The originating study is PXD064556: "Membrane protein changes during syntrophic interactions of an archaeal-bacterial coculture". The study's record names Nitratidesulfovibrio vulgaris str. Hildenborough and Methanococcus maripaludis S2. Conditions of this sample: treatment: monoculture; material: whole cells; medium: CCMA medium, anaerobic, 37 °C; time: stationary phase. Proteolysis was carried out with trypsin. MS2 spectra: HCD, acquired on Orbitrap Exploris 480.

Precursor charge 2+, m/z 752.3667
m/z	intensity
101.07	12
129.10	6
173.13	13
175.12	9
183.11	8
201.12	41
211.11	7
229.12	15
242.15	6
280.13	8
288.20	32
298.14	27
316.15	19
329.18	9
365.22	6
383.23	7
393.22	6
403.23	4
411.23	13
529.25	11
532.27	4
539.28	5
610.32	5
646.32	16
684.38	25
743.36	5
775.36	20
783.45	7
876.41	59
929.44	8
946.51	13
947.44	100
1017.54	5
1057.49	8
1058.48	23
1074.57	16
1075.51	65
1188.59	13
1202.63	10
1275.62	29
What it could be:
  EVSLQATENEDIR | 99%
Elemental formula: C61H102N18O26
Calculated monoisotopic mass: 1502.7213 Da
Explained intensity: 81%
Cleavages seen: 11 of 12
Organism: Methanococcus maripaludis
Neutral mass: 1502.719 Da
Peak assignments:
101.07	12	imm. Q
129.10	6	?
173.13	13	?
175.12	9	y1
183.11	8	?
201.12	41	a2
211.11	7	b2-H2O
229.12	15	b2
242.15	6	int. LQ
280.13	8	?
288.20	32	y2
298.14	27	b3-H2O
316.15	19	b3
329.18	9	int. SLQ
365.22	6	?
383.23	7	?
393.22	6	?
403.23	4	y3
411.23	13	b4-H2O
529.25	11	y9-H2O++
532.27	4	y4
539.28	5	?
610.32	5	b6-H2O
646.32	16	y5
684.38	25	?
743.36	5	prec-H2O++
775.36	20	y6
783.45	7	?
876.41	59	y7
929.44	8	y8-H2O
946.51	13	?
947.44	100	y8
1017.54	5	?
1057.49	8	y9-H2O
1058.48	23	y9-NH3
1074.57	16	?
1075.51	65	y9
1188.59	13	y10
1202.63	10	?
1275.62	29	y11